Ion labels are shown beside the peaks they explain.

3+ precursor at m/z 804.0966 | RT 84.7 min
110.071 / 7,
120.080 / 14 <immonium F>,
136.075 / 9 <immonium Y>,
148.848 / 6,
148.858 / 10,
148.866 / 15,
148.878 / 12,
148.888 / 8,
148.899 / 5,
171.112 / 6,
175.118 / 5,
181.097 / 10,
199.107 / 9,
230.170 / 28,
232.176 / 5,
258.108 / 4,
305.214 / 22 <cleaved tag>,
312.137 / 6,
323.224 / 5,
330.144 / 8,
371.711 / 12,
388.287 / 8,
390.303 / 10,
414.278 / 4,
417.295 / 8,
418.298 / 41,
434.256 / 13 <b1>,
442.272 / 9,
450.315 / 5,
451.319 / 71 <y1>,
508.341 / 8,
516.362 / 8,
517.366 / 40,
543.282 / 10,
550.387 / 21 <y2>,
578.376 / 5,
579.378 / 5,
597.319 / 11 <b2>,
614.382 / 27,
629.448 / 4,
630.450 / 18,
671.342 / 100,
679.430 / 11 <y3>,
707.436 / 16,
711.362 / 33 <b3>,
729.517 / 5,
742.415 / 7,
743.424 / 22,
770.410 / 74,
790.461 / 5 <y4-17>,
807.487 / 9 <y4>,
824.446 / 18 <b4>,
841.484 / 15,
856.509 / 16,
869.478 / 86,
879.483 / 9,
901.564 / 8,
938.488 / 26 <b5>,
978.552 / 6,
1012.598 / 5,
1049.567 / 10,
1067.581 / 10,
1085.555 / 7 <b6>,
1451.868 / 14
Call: (tmtpro)-EYNLNFSGSSTVQEVK(tmtpro)
ID confidence: very strong, 99%
Theoretical neutral mass: 2409.2673 Da; Bond coverage: 10 of 15; Order not fixed by the main ion series: S7-V12

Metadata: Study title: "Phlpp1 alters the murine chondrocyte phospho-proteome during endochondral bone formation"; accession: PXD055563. Sample species: Mus musculus. Recorded for this sample: material: chondrocytes; extract: total protein (unenriched); fraction: 03. Protein digestion was performed with trypsin. Note that the instrument was Orbitrap Fusion Lumos.